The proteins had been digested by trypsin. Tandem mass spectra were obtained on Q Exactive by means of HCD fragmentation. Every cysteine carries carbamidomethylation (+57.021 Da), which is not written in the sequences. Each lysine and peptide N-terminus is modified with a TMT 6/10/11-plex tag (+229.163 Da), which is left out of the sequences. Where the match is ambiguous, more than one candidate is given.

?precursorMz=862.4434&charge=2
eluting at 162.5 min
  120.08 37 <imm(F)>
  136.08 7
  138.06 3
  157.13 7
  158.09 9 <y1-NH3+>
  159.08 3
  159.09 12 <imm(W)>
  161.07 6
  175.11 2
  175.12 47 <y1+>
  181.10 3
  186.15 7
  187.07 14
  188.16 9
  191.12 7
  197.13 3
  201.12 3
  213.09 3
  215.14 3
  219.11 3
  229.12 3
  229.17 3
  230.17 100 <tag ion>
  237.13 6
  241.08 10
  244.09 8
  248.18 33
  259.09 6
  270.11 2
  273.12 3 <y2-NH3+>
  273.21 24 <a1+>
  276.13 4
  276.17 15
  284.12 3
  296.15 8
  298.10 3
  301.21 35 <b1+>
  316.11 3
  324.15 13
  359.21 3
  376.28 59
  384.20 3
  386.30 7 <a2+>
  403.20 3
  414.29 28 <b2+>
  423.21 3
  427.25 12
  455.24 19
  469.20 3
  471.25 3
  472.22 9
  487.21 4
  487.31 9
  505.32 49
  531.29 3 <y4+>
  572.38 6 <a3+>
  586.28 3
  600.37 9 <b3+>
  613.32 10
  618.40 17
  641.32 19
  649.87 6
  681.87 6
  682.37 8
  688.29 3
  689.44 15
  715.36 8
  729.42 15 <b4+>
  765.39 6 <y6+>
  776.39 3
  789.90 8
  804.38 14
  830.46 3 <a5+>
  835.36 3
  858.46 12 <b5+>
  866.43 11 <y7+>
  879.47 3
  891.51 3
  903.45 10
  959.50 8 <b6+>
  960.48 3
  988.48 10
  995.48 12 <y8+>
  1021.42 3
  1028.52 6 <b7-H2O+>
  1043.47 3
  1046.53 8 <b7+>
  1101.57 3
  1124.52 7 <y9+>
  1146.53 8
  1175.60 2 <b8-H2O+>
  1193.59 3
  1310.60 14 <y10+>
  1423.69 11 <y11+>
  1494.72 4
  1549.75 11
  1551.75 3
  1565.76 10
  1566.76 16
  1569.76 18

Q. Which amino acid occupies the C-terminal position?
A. Arginine [R].

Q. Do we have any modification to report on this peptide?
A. No reportable modification.

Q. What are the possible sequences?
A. {"ALWEETSFQLDR": "99%"}

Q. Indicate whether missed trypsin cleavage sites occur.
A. Missed cleavages: none.

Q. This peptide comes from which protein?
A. Phosphoribosylformylglycinamidine synthase (PFAS, O15067), residues 1009 to 1020.